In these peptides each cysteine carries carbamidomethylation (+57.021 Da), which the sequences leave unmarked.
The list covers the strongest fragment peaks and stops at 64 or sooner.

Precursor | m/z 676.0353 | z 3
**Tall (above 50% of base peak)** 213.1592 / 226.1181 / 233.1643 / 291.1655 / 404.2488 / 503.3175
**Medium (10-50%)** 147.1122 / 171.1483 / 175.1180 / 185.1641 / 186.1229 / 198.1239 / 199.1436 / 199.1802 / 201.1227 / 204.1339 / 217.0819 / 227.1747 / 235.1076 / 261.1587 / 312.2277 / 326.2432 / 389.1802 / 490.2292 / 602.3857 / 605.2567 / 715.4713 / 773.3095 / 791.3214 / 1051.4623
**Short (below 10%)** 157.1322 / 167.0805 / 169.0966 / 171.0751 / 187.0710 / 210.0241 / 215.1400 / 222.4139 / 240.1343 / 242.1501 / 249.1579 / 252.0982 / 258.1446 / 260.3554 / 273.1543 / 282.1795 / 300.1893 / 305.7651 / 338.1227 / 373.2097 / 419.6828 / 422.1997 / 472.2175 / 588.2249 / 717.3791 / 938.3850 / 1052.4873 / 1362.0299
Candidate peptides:
1. FLPQYTDADFILVVLSGK - very strong
Modified residues: none
Elemental formula: C97H148N20O27
Explained intensity: 51%
Cleavages seen: 9 of 17
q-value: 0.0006
Precursor neutral mass: 2025.084 Da
Cleavage: one end was not made by the enzyme
Ion assignments: [(147.1122, "y1"), (204.1339, "y2"), (291.1655, "y3"), (404.2488, "y4"), (503.3175, "y5"), (602.3857, "y6"), (715.4713, "y7"), (261.1587, "b2"), (1051.4623, "b9"), (186.1229, "y2-H2O"), (273.1543, "y3-H2O"), (233.1643, "a2"), (240.1343, "int LSG-H2O"), (258.1446, "int LSG"), (282.1795, "int VLS-H2O"), (300.1893, "int VLS"), (312.2277, "int LVV"), (326.2432, "int ILV"), (389.1802, "int PQY"), (490.2292, "int PQYT"), (605.2567, "int PQYTD")]

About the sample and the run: Digestion protease: trypsin. The fragmentation method was HCD.